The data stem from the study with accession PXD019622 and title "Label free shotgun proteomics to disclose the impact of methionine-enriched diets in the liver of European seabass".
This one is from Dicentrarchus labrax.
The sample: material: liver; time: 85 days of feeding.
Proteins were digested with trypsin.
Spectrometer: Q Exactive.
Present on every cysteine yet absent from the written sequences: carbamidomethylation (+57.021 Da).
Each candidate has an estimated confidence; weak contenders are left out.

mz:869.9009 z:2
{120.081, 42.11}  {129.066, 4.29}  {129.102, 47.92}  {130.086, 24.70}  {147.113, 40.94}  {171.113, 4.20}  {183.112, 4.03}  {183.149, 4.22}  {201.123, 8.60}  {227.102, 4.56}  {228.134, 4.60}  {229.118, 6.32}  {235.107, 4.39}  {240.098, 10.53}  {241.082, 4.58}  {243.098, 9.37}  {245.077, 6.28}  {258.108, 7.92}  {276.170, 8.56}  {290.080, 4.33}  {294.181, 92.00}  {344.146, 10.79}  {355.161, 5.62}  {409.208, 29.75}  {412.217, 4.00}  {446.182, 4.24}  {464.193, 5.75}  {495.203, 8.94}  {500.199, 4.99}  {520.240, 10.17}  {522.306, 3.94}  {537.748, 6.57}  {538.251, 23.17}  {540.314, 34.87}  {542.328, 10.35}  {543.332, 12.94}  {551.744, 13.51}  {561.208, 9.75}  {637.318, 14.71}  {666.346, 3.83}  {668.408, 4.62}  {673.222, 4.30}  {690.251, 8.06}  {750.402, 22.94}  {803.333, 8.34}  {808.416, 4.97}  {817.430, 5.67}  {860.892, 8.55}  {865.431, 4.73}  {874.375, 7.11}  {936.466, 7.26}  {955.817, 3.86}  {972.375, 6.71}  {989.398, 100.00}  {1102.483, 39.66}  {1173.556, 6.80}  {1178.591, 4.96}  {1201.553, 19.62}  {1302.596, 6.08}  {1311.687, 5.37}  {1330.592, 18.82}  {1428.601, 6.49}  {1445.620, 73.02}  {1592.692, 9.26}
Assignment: CERDELADLVEDFK, almost certain, 99%
Mods: only the fixed ones
Formula: C73H115N19O28S
Theoretical neutral mass: 1737.7880 Da
Precursor mass error: -0.4 ppm
Intensity explained: 81%
Bonds covered: 12 of 13
Protein: DEP domain-containing protein (zgc:152951, A0A8C4DD34)
Residues: 124-137
Organism: Dicentrarchus labrax
Measured neutral mass: 1737.787 Da
Ion assignments: imm F = 120.081 | y1-H2O = 129.102 | y1-NH3 = 130.086 | y1 = 147.113 | int(DL-CO) = 201.123 | int(DL) = 229.118 | int(DE) = 245.077 | y2-H2O = 276.170 | b2 = 290.080 | y2 = 294.181 | int(VED) = 344.146 | y3 = 409.208 | b3 = 446.182 | b8^2 = 495.203 | y4-H2O = 520.240 | y4 = 538.251 | b9^2 = 551.744 | b4 = 561.208 | y5 = 637.318 | b5-NH3 = 673.222 | b5 = 690.251 | y6 = 750.402 | b6 = 803.333 | precursor-H2O^2 = 860.892 | y7 = 865.431 | b7 = 874.375 | y8 = 936.466 | b8-NH3 = 972.375 | b8 = 989.398 | b9 = 1102.483 | a10 = 1173.556 | y10 = 1178.591 | b10 = 1201.553 | a11 = 1302.596 | b11 = 1330.592 | b12-NH3 = 1428.601 | b12 = 1445.620 | b13 = 1592.692